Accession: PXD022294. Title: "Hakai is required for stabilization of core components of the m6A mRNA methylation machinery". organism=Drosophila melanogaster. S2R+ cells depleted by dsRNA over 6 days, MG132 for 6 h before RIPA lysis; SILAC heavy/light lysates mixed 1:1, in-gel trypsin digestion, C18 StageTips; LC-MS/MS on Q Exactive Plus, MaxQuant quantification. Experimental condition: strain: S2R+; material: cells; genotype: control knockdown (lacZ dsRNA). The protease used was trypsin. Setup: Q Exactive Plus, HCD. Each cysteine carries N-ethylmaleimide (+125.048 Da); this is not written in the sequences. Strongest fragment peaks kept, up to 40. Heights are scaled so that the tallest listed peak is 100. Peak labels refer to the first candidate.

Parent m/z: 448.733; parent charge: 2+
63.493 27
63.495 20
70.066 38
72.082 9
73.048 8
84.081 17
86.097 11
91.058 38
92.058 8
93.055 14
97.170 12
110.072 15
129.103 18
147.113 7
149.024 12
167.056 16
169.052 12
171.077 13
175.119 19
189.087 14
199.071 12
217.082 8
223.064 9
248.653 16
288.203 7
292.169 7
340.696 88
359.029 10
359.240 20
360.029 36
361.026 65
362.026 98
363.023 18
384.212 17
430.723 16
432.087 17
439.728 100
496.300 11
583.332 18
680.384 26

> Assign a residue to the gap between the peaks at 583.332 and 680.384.
They sit 97.052 apart, and that matches proline (P) (residue mass 97.053).

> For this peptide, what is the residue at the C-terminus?
It is arginine (R).

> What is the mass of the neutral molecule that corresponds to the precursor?
M = (m/z − 1.00728) × 2 = 895.451 Da.

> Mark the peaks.
175.12	y1
288.20	y2
359.24	y3
496.30	y4
248.65	y4²⁺
583.33	y5
292.17	y5²⁺
680.38	y6
340.70	y6²⁺
384.21	y7²⁺
217.08	b2
199.07	b2-H2O
189.09	a2
439.73	prec-H2O²⁺
70.07	immonium P
86.10	immonium L/I
110.07	immonium H

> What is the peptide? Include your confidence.
ESPSHALR
ID confidence: firm, 99%